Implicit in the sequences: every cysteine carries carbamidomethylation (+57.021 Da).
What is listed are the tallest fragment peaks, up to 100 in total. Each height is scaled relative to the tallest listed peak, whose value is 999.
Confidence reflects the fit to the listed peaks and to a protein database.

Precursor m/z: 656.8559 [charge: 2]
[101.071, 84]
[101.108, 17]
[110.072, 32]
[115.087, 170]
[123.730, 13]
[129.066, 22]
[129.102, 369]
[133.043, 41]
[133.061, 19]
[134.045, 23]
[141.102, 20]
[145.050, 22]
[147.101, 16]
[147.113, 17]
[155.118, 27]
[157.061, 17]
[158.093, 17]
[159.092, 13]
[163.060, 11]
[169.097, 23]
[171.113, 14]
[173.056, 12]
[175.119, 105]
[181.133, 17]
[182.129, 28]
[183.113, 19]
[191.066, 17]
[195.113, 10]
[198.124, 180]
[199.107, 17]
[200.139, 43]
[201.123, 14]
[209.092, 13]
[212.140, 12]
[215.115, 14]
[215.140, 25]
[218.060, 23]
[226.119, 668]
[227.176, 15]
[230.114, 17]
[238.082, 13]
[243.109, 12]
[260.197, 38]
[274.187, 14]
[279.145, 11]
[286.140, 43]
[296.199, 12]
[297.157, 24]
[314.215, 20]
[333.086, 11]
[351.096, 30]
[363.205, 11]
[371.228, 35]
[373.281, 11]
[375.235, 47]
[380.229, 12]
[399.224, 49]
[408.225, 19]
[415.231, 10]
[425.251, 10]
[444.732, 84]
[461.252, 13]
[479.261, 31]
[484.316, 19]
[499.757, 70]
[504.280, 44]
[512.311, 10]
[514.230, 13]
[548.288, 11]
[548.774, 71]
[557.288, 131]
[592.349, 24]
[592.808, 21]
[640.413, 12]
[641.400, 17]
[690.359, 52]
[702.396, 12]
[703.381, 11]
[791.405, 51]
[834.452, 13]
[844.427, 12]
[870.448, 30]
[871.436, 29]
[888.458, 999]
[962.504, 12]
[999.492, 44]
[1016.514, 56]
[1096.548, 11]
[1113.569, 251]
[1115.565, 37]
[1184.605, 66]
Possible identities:
1. KAPQPTWETVR	99%
Elemental formula: C59H93N17O17
Monoisotopic mass: 1311.6935 Da
Intensity explained: 69%
Backbone bonds with an ion: 10 of 10
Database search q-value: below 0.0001
Observed mass: 1311.697 Da
Labelled peaks: 101.071 = imm Q; 101.108 = a1; 141.102 = int. AP-CO; 158.093 = y1-NH3; 159.092 = imm W; 169.097 = int. AP; 171.113 = int. PT-CO; 175.119 = y1; 182.129 = b2-H2O; 183.113 = b2-NH3; 198.124 = int. PQ-CO; 199.107 = int. PT; 200.139 = b2; 201.123 = int. TV; 226.119 = int. PQ; 274.187 = y2; 297.157 = int. APQ; 375.235 = y3; 408.225 = b4-NH3; 425.251 = b4; 444.732 = y7^2+; 499.757 = y8-H2O^2+; 504.280 = y4; 514.230 = int. PTWE; 548.288 = y9-H2O^2+; 548.774 = y9-NH3^2+; 557.288 = y9^2+; 592.808 = y10^2+; 690.359 = y5; 791.405 = y6; 870.448 = y7-H2O; 871.436 = y7-NH3; 888.458 = y7; 999.492 = y8-NH3; 1016.514 = y8; 1096.548 = y9-NH3; 1113.569 = y9; 1184.605 = y10

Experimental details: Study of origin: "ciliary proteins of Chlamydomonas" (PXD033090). The sample under study is from Chlamydomonas reinhardtii. Cilia isolated by pH shock deciliation and sucrose gradient; RIPA lysis, acetone precipitation, reduction/alkylation, trypsin digestion in SDC; nano-LC C18 (EASY-nLC1200) on Q Exactive HF-X, DDA top 20 HCD; label-free quantification. Digestion protease: trypsin. Fragmentation by HCD.